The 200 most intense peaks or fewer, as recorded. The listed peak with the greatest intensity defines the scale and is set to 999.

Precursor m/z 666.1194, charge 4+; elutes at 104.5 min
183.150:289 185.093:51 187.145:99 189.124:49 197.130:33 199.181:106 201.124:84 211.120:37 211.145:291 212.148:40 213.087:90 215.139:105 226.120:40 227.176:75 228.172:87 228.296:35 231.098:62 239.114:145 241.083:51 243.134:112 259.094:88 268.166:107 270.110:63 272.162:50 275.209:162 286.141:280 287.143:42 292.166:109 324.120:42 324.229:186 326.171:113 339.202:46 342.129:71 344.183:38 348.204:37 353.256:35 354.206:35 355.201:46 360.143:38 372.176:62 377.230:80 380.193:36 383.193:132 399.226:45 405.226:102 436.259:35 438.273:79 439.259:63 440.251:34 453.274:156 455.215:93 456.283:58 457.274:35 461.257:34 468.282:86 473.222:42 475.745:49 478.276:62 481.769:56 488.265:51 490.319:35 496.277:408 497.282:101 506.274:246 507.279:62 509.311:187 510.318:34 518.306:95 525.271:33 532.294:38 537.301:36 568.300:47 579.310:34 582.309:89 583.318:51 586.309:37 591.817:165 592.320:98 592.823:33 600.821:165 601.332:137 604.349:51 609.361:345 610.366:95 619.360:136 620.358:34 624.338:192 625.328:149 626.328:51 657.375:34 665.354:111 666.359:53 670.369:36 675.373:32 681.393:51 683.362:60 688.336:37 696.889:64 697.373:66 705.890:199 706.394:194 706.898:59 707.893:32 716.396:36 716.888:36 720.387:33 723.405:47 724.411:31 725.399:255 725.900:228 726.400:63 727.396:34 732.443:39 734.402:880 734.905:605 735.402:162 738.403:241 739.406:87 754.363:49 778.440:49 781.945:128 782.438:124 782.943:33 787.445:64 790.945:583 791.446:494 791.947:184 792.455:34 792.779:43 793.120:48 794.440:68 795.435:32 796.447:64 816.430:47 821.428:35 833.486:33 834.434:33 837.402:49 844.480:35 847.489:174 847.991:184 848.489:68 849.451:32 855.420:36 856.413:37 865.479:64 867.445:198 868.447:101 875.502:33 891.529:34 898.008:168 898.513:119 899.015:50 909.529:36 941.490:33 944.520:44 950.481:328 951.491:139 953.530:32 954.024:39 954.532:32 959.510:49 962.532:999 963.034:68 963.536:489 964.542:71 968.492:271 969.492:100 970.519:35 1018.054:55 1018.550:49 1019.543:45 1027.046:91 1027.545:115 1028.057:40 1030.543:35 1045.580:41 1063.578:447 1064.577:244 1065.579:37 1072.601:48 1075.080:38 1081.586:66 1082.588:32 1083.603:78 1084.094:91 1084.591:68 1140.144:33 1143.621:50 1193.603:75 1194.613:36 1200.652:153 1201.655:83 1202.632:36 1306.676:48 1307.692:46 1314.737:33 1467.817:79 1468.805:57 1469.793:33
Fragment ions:
y2+ 275.209
y3+ 438.273
y4+ 509.311
y5+ 624.338
y6+ 723.405
y7+ 794.440
y8+ 865.479
y9+ 962.532
y9++ 481.769
y10+ 1063.578
y10++ 532.294
y10+++ 355.201
y11+ 1200.652
y11++ 600.821
y12++ 657.375
y13++ 705.890
y14+ 1467.817
y14++ 734.402
y15++ 790.945
y16++ 847.489
y17++ 898.008
y19++ 1027.046
y20++ 1083.603
y21++ 1140.144
y22+++ 792.779
b3+ 286.141
b4+ 383.193
b5+ 496.277
b6+ 609.361
b7+ 738.403
b8+ 867.445
b9+ 968.492
b10+ 1081.586
y9-H2O+ 944.520
y10-H2O+ 1045.580
y11-H2O++ 591.817
y13-H2O++ 696.889
y13-NH3++ 697.373
y14-H2O++ 725.399
y15-H2O++ 781.945
y18-H2O++ 953.530
y19-H2O++ 1018.054
y20-NH3++ 1075.080
b7-H2O+ 720.387
b9-H2O+ 950.481
a5+ 468.282
PL-CO internal 183.150
DP-CO internal 185.093
TL-CO internal 187.145
TL-H2O internal 197.130
LL-CO internal 199.181
HT-CO internal 211.120
PL internal 211.145
DP internal 213.087
TL internal 215.139
LL internal 227.176
ET internal 231.098
HT internal 239.114
EE-H2O internal 241.083
LE internal 243.134
EE internal 259.094
IGP internal 268.166
GDP internal 270.110
YK internal 292.166
PLL internal 324.229
DPL internal 326.171
PAAV internal 339.202
EET-H2O internal 342.129
ETL internal 344.183
PLH internal 348.204
EET internal 360.143
LEE internal 372.176
GPLH internal 405.226
DPLL internal 439.259
PLLE internal 453.274
LEET internal 473.222
PAAVDA internal 525.271
PLLEET internal 683.362
PL internal 13C 212.148
b3+ 13C 287.143
b5+ 13C 497.282
y4+ 13C 510.318
y11-H2O++ 13C 592.320
y11-H2O++ 13C2 592.823
b6+ 13C 610.366
y13++ 13C 706.394
y13++ 13C2 706.898
y6+ 13C 724.411
y14-H2O++ 13C 725.900
y14-H2O++ 13C2 726.400
y14++ 13C 734.905
y14++ 13C2 735.402
b7+ 13C 739.406
y15++ 13C 791.446
y15++ 13C2 791.947
y15++ 13C3 792.455
y22+++ 13C 793.120
y16++ 13C 847.991
y16++ 13C2 848.489
b8+ 13C 868.447
y17++ 13C 898.513
y17++ 13C2 899.015
b9-H2O+ 13C 951.491
y18-H2O++ 13C 954.024
y18-H2O++ 13C2 954.532
y9+ 13C 963.536
y9+ 13C2 964.542
b9+ 13C 969.492
y19-H2O++ 13C 1018.550
y19++ 13C 1027.545
y10+ 13C 1064.577
y10+ 13C2 1065.579
b10+ 13C 1082.588
y11+ 13C 1201.655
Sequence: IGDPLLEETLIGPLHTPAAVDAYKK, 99%
PTMs: none; Theoretical neutral mass: 2660.4425 Da; Error: +2.2 ppm; Bonds covered: 21 of 24; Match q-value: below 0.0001; Protein's organism: Bombyx mori; Observed mass: 2660.448 Da

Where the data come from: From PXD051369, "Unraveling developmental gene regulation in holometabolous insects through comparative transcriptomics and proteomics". This sample is of Bombyx mori origin. Recorded for this sample: material: whole animal; time: pupa, day 3 post-pupation; stage: pupa. Protein cleavage by trypsin. Spectra were recorded on Orbitrap Exploris 480 using HCD fragmentation.